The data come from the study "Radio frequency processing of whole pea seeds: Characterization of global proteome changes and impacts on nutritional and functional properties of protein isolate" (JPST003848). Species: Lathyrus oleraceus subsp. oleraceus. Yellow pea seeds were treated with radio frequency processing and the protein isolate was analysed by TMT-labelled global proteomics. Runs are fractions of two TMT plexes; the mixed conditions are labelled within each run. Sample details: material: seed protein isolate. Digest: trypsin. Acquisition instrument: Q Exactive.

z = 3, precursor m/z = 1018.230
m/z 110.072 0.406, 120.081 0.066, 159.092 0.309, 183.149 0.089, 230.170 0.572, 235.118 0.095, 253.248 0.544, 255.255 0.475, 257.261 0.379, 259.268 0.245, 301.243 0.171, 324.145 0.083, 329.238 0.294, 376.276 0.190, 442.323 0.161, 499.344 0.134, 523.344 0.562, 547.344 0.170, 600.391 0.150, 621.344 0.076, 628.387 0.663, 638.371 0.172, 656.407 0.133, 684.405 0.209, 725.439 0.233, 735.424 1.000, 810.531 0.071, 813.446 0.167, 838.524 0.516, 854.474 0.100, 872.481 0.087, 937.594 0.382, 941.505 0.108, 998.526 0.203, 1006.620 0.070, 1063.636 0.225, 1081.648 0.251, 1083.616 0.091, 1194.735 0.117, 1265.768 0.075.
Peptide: (tmt)-VIGEPIVSGLALDDSWLWHPDFK(tmt)
ID confidence: confident, 99%
PTMs: a TMT 6/10/11-plex tag on the N-terminus and a TMT 6/10/11-plex tag on K23; Calculated monoisotopic mass: 3051.6475 Da; Matched intensity: 72%; Bond coverage: 15 of 22; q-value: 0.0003; Precursor neutral mass: 3051.668 Da
Assignments:
  376.276 y1
  523.344 y2
  638.371 y3
  735.424 y4
  872.481 y5
  329.238 b1
  442.323 b2
  499.344 b3
  628.387 b4
  725.439 b5
  838.524 b6
  937.594 b7
  1081.648 b9
  1194.735 b10
  1265.768 b11
  621.344 y3-NH3
  854.474 y5-H2O
  1006.620 b8-H2O
  1063.636 b9-H2O
  301.243 a1
  600.391 a4
  810.531 a6
  235.118 int(HP)
  324.145 int(WH)
  110.072 imm. H
  120.081 imm. F
  159.092 imm. W
  230.170 tag ion